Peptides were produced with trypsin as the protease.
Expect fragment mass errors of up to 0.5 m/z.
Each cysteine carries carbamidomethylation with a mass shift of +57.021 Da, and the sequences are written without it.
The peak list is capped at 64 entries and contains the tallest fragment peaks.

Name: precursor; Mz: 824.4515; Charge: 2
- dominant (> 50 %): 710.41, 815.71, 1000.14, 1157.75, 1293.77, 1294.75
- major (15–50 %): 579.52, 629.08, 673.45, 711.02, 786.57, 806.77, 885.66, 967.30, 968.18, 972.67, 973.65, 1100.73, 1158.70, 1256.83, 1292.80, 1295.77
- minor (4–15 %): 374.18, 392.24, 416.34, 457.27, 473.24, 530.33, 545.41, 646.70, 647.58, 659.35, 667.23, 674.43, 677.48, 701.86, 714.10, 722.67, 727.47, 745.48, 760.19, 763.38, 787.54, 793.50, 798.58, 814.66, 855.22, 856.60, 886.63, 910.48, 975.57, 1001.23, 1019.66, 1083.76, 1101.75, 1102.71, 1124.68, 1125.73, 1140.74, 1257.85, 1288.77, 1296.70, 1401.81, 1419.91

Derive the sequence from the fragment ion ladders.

The uncharged mass of the precursor at m/z 824.4515 (2+) is 1646.888 Da.

y fragments, read from the C-terminus, starting with one water and one proton (19.018):
y? 416.34: +397.32 = an unassigned stretch
y? 545.41: +129.07 = E
y? 673.45: +128.04 = K/Q
y? 786.57: +113.12 = L/I
y? 885.66: +99.09 = V
y? 972.67: +87.01 = S
y? 1100.73: +128.06 = K/Q
y? 1157.75: +57.02 = G
y? 1256.83: +99.08 = V
y? 1419.91: +163.08 = Y
MH+ minus the last y ion: 227.99 = a gap that could be D + L/I, or E + V, or M + P, or N + N

b ladder from the N-terminus, baseline proton = 1.007:
b? 392.24: +391.23 = an unassigned stretch
b? 763.38: +371.14 = an unassigned stretch
b? 975.57: +212.19 = a gap that could be D + P, or L/I + V

That gives {227.99}YVG(K/Q)SVL(K/Q)E{397.32}; these steps do not settle the rest. L = Leu or Ile.

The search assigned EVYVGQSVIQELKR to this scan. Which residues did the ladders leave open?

- EV: calculated 228.111, observed 227.99
- LKR: calculated 397.280, observed 397.32
Its calculated mass is 1646.899 Da, and the precursor gives 1646.888.

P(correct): 0.99
Assignments: 374.18 b3-H2O; 392.24 b3; 416.34 y3; 473.24 b4-H2O; 530.33 b5-H2O; 545.41 y4; 579.52 y10++; 629.08 y11++; 659.35 b6-NH3; 673.45 y5; 674.43 y5 iso1; 710.41 y12++; 745.48 b7-H2O; 760.19 y13++; 763.38 b7; 786.57 y6; 787.54 y6 iso1; 815.71 prec-H2O++; 885.66 y7; 886.63 y7 iso1; 972.67 y8; 973.65 y8 iso1; 975.57 b9; 1083.76 y9-NH3; 1100.73 y9; 1101.75 y9 iso1; 1140.74 y10-NH3; 1157.75 y10; 1158.70 y10 iso1; 1256.83 y11; 1257.85 y11 iso1; 1401.81 y12-H2O; 1419.91 y12